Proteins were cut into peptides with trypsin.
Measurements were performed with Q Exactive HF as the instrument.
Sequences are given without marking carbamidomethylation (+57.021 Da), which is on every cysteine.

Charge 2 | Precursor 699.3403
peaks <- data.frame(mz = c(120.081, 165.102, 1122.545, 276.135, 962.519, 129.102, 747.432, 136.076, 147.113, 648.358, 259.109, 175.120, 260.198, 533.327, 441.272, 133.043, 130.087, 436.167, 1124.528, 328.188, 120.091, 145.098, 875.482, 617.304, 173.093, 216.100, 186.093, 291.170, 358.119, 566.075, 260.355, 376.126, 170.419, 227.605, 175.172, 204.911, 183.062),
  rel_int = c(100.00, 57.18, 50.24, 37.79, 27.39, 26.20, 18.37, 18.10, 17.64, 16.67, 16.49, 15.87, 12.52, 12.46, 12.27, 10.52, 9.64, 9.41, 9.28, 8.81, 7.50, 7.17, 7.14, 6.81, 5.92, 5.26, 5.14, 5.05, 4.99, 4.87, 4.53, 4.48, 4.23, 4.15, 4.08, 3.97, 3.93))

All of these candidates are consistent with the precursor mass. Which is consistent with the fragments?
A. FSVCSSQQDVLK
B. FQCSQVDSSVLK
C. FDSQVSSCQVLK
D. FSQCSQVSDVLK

Final answer: B, FQCSQVDSSVLK. Matched b and y ions: 2 for A, 10 for B, 2 for C and 3 for D.

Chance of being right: 0.99
Peak labels:
ion	m/z
imm(F)	120.081
y1-H2O	129.102
y1-NH3	130.087
imm(C(cam))	133.043
y1	147.113
int SQ	216.100
b2-NH3	259.109
y2	260.198
b2	276.135
b3	436.167
y5	533.327
y6	648.358
y7	747.432
y8	875.482
y9	962.519
y10	1122.545